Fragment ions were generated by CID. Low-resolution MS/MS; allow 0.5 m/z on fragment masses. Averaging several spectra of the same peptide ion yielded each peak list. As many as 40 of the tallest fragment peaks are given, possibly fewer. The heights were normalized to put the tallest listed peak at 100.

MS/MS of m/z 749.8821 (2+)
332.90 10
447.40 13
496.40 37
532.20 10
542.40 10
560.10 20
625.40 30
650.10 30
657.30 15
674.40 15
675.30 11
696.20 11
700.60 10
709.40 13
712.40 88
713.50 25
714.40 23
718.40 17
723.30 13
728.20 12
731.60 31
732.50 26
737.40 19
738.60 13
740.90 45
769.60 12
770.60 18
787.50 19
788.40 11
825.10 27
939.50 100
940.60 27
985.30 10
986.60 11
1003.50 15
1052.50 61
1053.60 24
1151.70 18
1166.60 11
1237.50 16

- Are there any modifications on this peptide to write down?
  Yes - oxidation on M3.

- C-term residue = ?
  R (arginine).

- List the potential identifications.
  #1 LSM[+15.9949]VINLSEYASR (0.99)

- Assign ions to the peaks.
  447.40 = b4, 496.40 = y4, 542.40 = b5-H2O, 625.40 = y5, 650.10 = y11++, 657.30 = b6-NH3, 674.40 = b6, 712.40 = y6, 713.50 = y6 isotope, 740.90 = parent-H2O++, 769.60 = b7-H2O, 770.60 = b7-NH3, 787.50 = b7, 788.40 = b7 isotope, 939.50 = y8, 940.60 = y8 isotope, 986.60 = b9-NH3, 1003.50 = b9, 1052.50 = y9, 1053.60 = y9 isotope, 1151.70 = y10, 1166.60 = b10, 1237.50 = b11

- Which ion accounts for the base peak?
  The m/z 939.50 peak is y8, meaning the last 8 residues (NLSEYASR), charge 1+.